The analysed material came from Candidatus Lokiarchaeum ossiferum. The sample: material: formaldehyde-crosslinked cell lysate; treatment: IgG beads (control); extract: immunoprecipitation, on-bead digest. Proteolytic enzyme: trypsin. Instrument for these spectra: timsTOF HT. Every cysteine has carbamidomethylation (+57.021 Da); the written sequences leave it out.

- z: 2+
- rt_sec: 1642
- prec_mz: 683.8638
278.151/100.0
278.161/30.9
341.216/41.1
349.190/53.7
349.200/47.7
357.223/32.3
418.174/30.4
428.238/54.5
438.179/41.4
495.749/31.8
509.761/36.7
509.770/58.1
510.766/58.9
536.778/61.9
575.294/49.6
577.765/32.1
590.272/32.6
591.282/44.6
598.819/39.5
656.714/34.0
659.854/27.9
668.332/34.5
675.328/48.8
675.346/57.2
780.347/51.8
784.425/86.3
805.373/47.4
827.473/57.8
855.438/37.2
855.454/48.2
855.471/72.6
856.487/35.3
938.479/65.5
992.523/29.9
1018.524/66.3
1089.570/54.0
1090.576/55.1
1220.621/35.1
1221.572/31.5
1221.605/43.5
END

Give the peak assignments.
278.15 = y2; 349.19 = y3; 357.22 = b3; 784.43 = b7; 855.47 = b8; 428.24 = b8 2+; 1018.52 = b9; 509.77 = b9 2+; 1089.57 = b10; 1220.62 = b11; 575.29 = y10-NH3 2+; 536.78 = b10-NH3 2+; 827.47 = a8; 675.35 = precursor-NH3 2+; 1090.58 = b10 13C

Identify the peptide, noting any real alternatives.
VTRQEGLAYAMK, probability 99%

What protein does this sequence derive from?
GTP-binding protein (NEF87_002033, A0ABY6HQG9), residues 271 to 282.

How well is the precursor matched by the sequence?
Referenced to the computed m/z of 683.8610, the error is +4.1 ppm.

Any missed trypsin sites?
Missed sites: 1, after R3.